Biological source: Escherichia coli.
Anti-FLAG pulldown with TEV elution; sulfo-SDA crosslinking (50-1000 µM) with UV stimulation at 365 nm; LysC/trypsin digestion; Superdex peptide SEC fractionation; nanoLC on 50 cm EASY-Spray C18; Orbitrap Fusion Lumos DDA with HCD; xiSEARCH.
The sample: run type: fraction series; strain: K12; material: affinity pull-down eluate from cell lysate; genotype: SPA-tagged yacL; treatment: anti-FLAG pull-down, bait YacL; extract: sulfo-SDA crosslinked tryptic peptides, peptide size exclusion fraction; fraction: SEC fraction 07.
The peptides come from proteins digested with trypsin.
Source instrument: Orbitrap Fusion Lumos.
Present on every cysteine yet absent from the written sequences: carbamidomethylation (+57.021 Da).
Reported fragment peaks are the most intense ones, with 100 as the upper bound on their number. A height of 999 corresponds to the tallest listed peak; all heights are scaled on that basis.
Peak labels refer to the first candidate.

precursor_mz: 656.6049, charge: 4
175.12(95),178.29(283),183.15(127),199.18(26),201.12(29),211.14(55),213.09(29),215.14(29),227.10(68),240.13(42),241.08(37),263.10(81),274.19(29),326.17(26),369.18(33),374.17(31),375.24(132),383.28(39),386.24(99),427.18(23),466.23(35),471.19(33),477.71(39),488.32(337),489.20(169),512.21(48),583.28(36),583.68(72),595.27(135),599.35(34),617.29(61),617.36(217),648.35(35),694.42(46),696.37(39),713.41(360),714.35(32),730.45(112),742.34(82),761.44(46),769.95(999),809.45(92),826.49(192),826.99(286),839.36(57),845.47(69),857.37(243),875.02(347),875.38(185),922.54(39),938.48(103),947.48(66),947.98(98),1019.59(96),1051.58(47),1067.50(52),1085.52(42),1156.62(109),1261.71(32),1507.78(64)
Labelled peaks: 769.95 [y13++], 713.41 [y12++], 875.02 [y15++], 488.32 [y4+], 826.99 [y14++ 13C], 857.37 [b7-H2O+], 617.36 [y5+], 826.49 [y14++], 875.38 [b7+], 489.20 [PEFD internal], 595.27 [b5-H2O+], 375.24 [y3+], 183.15 [PI-CO internal], 730.45 [y6+], 1156.62 [y10+], 938.48 [b16-H2O++], 947.98 [b16++ 13C], 175.12 [y1+], 742.34 [b6-H2O+], 263.10 [FD internal], 583.68 [y15+++], 845.47 [y7+], 227.10 [PE internal], 947.48 [b16++], 211.14 [PI internal], 1067.50 [b9-H2O+], 1085.52 [b9+], 383.28 [LLR internal], 477.71 [b8-H2O++], 241.08 [b2-H2O+], 648.35 [y11-NH3++], 466.23 [b4-H2O+], 599.35 [y5-H2O+], 369.18 [b3-H2O+], 374.17 [PEF internal], 215.14 [LT internal], 201.12 [TV internal], 274.19 [y2+], 213.09 [DP internal], 326.17 [DPI internal], 427.18 [PVDD internal]
Ranking:
* EEKPEFDPILLRPVDDLELTVR: confident
Mods: none
Molecular formula: C118H191N29O38
Matched intensity: 81%
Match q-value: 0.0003
Protein match: DNA-directed RNA polymerase subunit alpha (rpoA, P0A7Z6)
Species: Escherichia coli
Residues the ladder does not order: E1-D7, L11-R12, P13-D15